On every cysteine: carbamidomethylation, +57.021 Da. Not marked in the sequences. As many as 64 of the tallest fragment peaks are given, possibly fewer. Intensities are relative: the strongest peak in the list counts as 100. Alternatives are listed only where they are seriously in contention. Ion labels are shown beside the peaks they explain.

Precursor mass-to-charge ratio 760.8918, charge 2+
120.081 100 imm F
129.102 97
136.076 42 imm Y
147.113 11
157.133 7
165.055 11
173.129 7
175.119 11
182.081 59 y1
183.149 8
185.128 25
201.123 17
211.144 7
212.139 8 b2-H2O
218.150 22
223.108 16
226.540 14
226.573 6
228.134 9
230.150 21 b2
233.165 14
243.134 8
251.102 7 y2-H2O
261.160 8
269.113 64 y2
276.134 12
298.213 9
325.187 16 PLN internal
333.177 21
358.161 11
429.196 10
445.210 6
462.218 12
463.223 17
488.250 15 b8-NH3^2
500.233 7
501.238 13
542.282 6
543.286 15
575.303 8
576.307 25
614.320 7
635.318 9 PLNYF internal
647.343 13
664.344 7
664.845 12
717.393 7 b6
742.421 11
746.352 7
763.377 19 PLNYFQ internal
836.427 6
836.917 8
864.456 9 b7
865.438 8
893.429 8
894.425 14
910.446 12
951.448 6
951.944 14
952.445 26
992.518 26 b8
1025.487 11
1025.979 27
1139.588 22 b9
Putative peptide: TKPLNYFQFLSY (near certain)
Modifications: none
Calculated mass: 1519.7711 Da
Share of listed intensity explained: 39%
Bond coverage: 7 of 11
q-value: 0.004
Observed mass: 1519.769 Da

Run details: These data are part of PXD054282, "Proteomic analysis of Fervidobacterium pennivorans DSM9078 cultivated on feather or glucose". In terms of species, the sample is from Fervidobacterium pennivorans DSM 9078. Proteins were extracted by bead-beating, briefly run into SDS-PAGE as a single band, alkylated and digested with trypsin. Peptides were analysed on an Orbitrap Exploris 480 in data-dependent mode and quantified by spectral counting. Experimental condition: strain: DSM 9078; genome: CP003260. The protease used was trypsin. The peptides were measured on Orbitrap Exploris 480.